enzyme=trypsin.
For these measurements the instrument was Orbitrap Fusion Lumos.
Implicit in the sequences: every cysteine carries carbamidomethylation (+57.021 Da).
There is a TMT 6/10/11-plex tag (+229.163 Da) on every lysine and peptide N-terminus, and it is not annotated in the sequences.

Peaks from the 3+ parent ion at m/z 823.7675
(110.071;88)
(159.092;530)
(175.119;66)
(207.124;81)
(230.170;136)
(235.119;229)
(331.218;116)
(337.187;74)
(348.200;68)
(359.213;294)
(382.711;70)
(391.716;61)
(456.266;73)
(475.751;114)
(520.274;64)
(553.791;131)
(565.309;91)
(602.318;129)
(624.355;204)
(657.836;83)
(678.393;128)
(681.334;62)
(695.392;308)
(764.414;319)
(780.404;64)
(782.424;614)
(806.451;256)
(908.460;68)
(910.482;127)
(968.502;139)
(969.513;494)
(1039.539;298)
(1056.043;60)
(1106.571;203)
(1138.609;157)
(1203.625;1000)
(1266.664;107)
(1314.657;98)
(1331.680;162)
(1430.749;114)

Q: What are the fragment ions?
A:
110.071,imm. H
159.092,imm. W
175.119,y1
207.124,internal PH-CO
230.170,whole tag
235.119,internal PH
331.218,a1
337.187,internal PPAA
359.213,b1
456.266,b2
553.791,y9++
565.309,y5
602.318,y10++
624.355,b4
657.836,y11-NH3++
678.393,y6
695.392,b5
764.414,b6-H2O
782.424,b6
806.451,y7
968.502,b7
969.513,y8
1039.539,b8
1056.043,y19++
1106.571,y9
1138.609,b9
1203.625,y10
1266.664,b10
1314.657,y11-NH3
1331.680,y11
1430.749,y12

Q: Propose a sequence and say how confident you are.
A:
#1 EPPAASWAVQPHYQLATAFR [secure]

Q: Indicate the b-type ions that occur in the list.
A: b1, b2, b4, b5, b6, b7, b8, b9 and b10.